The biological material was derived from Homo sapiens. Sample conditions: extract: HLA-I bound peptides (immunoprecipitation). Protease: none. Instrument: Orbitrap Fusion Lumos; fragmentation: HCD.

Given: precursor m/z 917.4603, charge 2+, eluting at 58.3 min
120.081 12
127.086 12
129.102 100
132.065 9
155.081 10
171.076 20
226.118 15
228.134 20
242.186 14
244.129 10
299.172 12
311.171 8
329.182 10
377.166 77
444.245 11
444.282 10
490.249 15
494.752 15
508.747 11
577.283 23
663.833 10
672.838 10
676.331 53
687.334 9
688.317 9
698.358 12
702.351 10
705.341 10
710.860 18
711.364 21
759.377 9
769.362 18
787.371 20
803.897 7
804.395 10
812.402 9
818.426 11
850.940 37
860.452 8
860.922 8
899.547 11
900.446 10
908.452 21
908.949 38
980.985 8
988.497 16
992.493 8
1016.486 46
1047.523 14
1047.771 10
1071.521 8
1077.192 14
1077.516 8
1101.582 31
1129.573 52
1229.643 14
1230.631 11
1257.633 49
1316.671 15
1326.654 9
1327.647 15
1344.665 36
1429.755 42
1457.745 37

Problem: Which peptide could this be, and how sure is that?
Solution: LNADQRNGFIQSLKDD
Confidence: confident, 99%

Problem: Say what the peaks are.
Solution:
| m/z | ion |
|---|---|
| 120.081 | F immonium |
| 228.134 | b2 |
| 242.186 | internal-LK |
| 244.129 | internal-KD |
| 299.172 | b3 |
| 311.171 | internal-IQS-H2O |
| 329.182 | internal-IQS |
| 377.166 | y3 |
| 444.245 | internal-SLKD |
| 490.249 | y4 |
| 508.747 | b9++ |
| 577.283 | y5 |
| 663.833 | b12-H2O++ |
| 672.838 | b12++ |
| 687.334 | y6-H2O |
| 688.317 | y6-NH3 |
| 698.358 | b6 |
| 702.351 | y12-NH3++ |
| 705.341 | y6 |
| 710.860 | y12++ |
| 711.364 | y12++ 13C |
| 759.377 | y13-H2O++ |
| 803.897 | y14++ |
| 804.395 | y14++ 13C |
| 812.402 | b7 |
| 818.426 | y7 |
| 850.940 | b15++ |
| 860.922 | y15++ |
| 908.452 | parent-H2O++ |
| 908.949 | parent-NH3++ |
| 988.497 | a9 |
| 1016.486 | b9 |
| 1101.582 | a10 |
| 1129.573 | b10 |
| 1229.643 | a11 |
| 1257.633 | b11 |
| 1316.671 | a12 |
| 1326.654 | b12-H2O |
| 1327.647 | b12-NH3 |
| 1344.665 | b12 |
| 1429.755 | a13 |
| 1457.745 | b13 |